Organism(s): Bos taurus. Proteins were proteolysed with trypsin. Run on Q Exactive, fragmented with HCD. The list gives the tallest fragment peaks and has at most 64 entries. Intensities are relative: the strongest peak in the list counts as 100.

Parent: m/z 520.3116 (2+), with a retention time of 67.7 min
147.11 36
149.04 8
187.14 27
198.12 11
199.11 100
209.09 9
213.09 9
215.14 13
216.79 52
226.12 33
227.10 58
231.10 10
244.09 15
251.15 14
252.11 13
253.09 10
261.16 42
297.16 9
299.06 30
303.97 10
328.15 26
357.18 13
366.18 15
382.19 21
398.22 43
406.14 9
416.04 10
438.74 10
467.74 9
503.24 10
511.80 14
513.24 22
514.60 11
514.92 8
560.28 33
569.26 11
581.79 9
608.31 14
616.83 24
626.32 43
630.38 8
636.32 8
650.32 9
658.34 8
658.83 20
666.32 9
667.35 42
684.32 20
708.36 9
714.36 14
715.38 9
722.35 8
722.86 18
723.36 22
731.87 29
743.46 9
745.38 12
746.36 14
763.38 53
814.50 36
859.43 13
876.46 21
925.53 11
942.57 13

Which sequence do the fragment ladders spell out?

Precursor: m/z 520.3116; charge: 2+; neutral mass: 1038.609 Da.

y series from the C-terminal end, starting value H2O + H+ (19.018):
y1 147.11: +128.09 = K
y ion 630.38: +483.27 = unidentified residues
y ion 743.46: +113.08 = L/I
y ion 814.50: +71.04 = A
y ion 942.57: +128.07 = Q
The gap from the last y ion to the whole peptide (MH+) is 97.05, which corresponds to P

Series: b; read from: N-terminus; start: a proton (1.007):
b2 226.12: +225.11 = possibly P + Q
b3 297.16: +71.04 = A
b ion 667.35: +370.19 = unidentified residues
From the end of the b ladder to the whole peptide (MH+, less water): 354.26 = unidentified residues

Joining the ladders at b 667.35 and y 630.38: 257.11 = possibly A + W, or E + Q
Joining the ladders at b 667.35 and y 147.11: 226.16 = possibly L/I + L/I

Putting the steps together: PQAL<257.11><226.16>K. This is not a full sequence. L = Leu or Ile.

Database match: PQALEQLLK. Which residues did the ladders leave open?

Gap 257.11 -> EQ (257.101)
Gap 226.16 -> LL (226.168)
Its calculated mass is 1038.607 Da, and the precursor gives 1038.609.

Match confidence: very high
Explained peaks:
763.38	b7-NH3
667.35	b6
147.11	y1
814.50	y7
226.12	b2
511.80	precursor-NH3^2
942.57	y8
925.53	y8-NH3
198.12	a2
743.46	y6
209.09	b2-NH3
297.16	b3
650.32	b6-NH3
630.38	y5